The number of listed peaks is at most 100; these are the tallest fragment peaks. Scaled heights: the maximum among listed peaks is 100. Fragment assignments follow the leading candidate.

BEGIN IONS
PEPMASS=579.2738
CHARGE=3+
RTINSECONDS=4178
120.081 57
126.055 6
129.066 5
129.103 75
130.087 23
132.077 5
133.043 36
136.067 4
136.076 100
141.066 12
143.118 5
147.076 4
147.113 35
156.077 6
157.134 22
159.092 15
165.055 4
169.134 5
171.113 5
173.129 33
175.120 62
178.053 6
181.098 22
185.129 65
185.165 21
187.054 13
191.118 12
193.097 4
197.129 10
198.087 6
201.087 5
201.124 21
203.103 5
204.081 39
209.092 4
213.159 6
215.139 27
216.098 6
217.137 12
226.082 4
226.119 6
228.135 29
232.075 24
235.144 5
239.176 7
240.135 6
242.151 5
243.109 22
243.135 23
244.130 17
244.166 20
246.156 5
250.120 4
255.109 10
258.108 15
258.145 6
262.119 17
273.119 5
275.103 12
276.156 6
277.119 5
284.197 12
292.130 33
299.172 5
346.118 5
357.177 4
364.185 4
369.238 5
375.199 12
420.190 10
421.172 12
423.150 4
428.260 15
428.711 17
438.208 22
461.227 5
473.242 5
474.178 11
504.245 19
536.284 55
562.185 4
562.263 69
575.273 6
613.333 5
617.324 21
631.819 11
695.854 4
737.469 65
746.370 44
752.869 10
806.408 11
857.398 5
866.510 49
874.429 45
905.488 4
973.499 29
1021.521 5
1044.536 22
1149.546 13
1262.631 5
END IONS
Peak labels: 147.113 (y1 +K), 276.156 (y2 +E), 806.408 (y6), 1149.546 (y9 +EDV), 575.273 (y9^2), 1262.631 (y10 +I), 631.819 (y10^2), 695.854 (y11^2 +Q), 752.869 (y12^2 +N), 232.075 (b2 +C[Carbamidomethyl]A), 346.118 (b3 +N), 474.178 (b4 +Q), 129.103 (y1-H2O), 130.087 (y1-NH3), 258.145 (y2-H2O), 133.043 (a1), 204.081 (a2)
Assignment: C[Carbamidomethyl]ANQIEDVC[Carbamidomethyl]KEIEK
Chance of being right: 0.90
Modifications: carbamidomethylation on C1 and carbamidomethylation on C9 | Formula: C70H118N20O27S2 | Calculated mass: 1734.7917 Da | Mass error: +4.5 ppm | Intensity explained: 18% | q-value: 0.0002 | Protein match: Dynamin N-terminal domain-containing protein (NEMVEDRAFT_v1g171246, A7SJH7) | Protein positions: 263-276 | Organism: Nematostella vectensis | Measured neutral mass: 1734.800 Da | Order not shown by the fragments: C1-A2, E6-V8, C9-I12
Probable second peptide in the scan: IAVQELEEAR (2+, m/z 579.32): 175.120 (y1), 185.129 (b2), 246.156 (y2), 284.197 (b3), 375.199 (y3), 504.245 (y4), 617.324 (y5), 746.370 (y6), 874.429 (y7), 973.499 (y8), 1044.536 (y9)

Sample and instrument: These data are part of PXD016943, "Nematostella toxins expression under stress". The sample under study is from Nematostella vectensis. Experimental condition: material: whole polyps (3 females pooled); strain: North Carolina population; treatment: control (20 °C, normal conditions). The peptides result from digestion with trypsin. The spectra come from Q Exactive, and fragmentation was by HCD.